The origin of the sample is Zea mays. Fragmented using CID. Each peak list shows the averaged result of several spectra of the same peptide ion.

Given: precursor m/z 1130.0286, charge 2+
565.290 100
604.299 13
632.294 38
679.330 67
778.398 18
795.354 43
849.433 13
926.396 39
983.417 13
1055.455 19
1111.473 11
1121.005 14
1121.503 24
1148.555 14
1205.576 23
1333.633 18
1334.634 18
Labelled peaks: 565.290 y5 | 679.330 y6 +N | 778.398 y7 +V | 849.433 y8 +A | 1148.555 y12 | 1205.576 y13 +G | 1333.633 y15 +GA | 632.294 b6 | 795.354 b7 +Y | 926.396 b8 +M | 983.417 b9 +G | 1111.473 b11 +AG | 604.299 a6 | 1121.005 parent-H2O 2+ | 1121.503 parent-NH3 2+ | 1334.634 y15 13C
Candidate sequences: {"GFQEGLYMGAGGGANAVNPGYTK": "probable"}
Modifications: none | Share of listed intensity explained: 96% | From protein: Aquaporin PIP1-5 (PIP1-5, Q9AR14) | Protein's organism: Zea mays